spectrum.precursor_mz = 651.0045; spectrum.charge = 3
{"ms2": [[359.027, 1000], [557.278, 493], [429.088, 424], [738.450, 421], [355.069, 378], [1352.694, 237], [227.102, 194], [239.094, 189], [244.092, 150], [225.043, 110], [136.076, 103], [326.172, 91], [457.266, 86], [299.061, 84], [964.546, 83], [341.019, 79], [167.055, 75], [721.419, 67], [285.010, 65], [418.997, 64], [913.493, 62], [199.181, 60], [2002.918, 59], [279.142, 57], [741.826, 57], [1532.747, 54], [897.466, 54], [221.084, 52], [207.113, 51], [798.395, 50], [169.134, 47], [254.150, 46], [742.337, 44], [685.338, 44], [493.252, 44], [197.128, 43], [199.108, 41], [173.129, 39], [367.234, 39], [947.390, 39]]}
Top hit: LGANLDELAAGQLQPGNNR
Posterior probability: 60%
Not ruled out: something else 40%
Peak assignments: 557.278 [y(5)] | 279.142 [y(5)(2+)] | 685.338 [y(6)] | 897.466 [b(9)]

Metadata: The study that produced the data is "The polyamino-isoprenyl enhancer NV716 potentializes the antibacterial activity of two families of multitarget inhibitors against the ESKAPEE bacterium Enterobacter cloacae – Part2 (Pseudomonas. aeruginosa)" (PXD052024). Origin (species): Pseudomonas aeruginosa BWHPSA046. Conditions of this sample: strain: PAO1; material: total cell lysate; extract: streptavidin enrichment of desthiobiotin-clicked proteins. Enzyme: trypsin. Instrument for these spectra: Q Exactive Plus. Multiply charged fragments may be listed at their singly charged m/z, since the data were charge-deconvoluted.